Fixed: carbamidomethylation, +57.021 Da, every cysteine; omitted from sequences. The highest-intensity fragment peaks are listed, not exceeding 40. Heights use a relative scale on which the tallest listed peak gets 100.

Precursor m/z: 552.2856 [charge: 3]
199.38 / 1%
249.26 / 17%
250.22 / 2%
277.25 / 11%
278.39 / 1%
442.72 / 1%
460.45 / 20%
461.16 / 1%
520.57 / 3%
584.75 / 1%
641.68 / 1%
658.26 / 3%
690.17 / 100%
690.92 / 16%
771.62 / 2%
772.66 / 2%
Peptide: IYPLFHAM(+15.99)SLQYR
Confidence: 90%
Mods: oxidation on M8; Chemical formula: C78H115N19O19S; Precursor error: +0.7 ppm; Bonds covered: 1 of 12; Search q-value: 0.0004; From protein: Thioredoxin domain-containing protein 8 (TXNDC8, A0A8D0J108); Protein's organism: Sus scrofa
Assignments: 690.17 = y11^2+ | 460.45 = y11^3+ | 277.25 = b2 +IY | 249.26 = a2

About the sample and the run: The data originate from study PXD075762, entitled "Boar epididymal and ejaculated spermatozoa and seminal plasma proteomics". The sample under study is from Sus scrofa domesticus. Sample details: strain: Pietrain; material: epididymal spermatozoa; health: mature fertile; fraction: gel band 19; extract: SDS extraction, SDS-PAGE in-gel tryptic digest. Protease used: trypsin. Spectra were recorded on LTQ Orbitrap Velos using CID fragmentation. Fragment masses are of low resolution, good to about 0.5 m/z.